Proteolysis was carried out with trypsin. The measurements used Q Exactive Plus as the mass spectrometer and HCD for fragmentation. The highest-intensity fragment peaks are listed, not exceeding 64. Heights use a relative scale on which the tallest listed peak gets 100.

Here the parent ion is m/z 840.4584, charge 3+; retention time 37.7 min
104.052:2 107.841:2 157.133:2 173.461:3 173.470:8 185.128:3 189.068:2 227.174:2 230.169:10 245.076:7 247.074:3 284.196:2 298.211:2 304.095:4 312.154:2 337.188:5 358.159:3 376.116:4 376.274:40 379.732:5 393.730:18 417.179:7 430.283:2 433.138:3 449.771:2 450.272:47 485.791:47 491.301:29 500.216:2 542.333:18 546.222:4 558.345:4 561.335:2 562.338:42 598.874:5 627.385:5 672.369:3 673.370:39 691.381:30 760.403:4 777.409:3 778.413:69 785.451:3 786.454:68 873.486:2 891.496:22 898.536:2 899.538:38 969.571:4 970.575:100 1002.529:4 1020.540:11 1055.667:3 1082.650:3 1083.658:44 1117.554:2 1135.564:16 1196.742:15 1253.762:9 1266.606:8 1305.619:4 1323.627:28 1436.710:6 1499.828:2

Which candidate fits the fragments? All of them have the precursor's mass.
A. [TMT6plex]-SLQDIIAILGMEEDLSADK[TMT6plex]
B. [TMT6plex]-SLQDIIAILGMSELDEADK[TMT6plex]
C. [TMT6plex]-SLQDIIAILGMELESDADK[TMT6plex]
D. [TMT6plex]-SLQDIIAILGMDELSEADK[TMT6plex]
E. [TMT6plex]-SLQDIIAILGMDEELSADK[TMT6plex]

Answer: D

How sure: 99%
Ion assignments:
376.274: y(1)
491.301: y(2)
562.338: y(3)
691.381: y(4)
778.413: y(5)
891.496: y(6)
1020.540: y(7)
1135.564: y(8)
1266.606: y(9)
1323.627: y(10)
1436.710: y(11)
430.283: b(2)
558.345: b(3)
673.370: b(4)
786.454: b(5)
899.538: b(6)
970.575: b(7)
1083.658: b(8)
1196.742: b(9)
1253.762: b(10)
1499.828: b(12)
337.188: y(4)-H2O 2+
760.403: y(5)-H2O
873.486: y(6)-H2O
1002.529: y(7)-H2O
1117.554: y(8)-H2O
1305.619: y(10)-H2O
1055.667: a(8)
157.133: int. IA-CO
185.128: int. IA
189.068: int. GM
227.174: int. II
245.076: int. DE
247.074: int. MD
284.196: int. ILG
298.211: int. IIA
304.095: int. GMD
358.159: int. DEL
376.116: int. MDE
417.179: int. LGMD
433.138: int. GMDE
104.052: M immonium
230.169: cleaved tag